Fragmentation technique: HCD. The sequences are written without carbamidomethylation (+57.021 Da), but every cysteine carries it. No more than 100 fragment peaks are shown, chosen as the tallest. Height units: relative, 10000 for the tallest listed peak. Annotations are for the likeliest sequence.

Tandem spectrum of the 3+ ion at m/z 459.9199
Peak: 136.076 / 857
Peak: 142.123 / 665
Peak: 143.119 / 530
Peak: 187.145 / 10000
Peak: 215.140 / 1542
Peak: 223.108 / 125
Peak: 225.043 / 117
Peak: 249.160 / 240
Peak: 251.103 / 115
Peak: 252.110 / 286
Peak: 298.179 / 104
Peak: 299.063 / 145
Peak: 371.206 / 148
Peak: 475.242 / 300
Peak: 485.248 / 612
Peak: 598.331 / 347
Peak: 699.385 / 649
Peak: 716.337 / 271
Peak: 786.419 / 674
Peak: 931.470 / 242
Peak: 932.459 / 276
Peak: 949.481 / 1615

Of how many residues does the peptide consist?
Peptide length = 12 residues.

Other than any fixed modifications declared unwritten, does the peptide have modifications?
The answer is no.

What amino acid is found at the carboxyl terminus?
Lysine (K)

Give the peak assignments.
371.206 is y3+ +HSK, 485.248 is y4+ +N, 598.331 is y5+ +I, 699.385 is y6+ +T, 786.419 is y7+ +S, 949.481 is y8+ +Y, 475.242 is y8++, 215.140 is b2+ +TI, 931.470 is y8-H2O+, 932.459 is y8-NH3+, 298.179 is b3-H2O+, 187.145 is a2+, 223.108 is int(YS-CO), 251.103 is int(YS), 252.110 is int(NH), 136.076 is Imm-Y

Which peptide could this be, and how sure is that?
TITIYSTINHSK
Estimated confidence: 0.99
Other candidates: -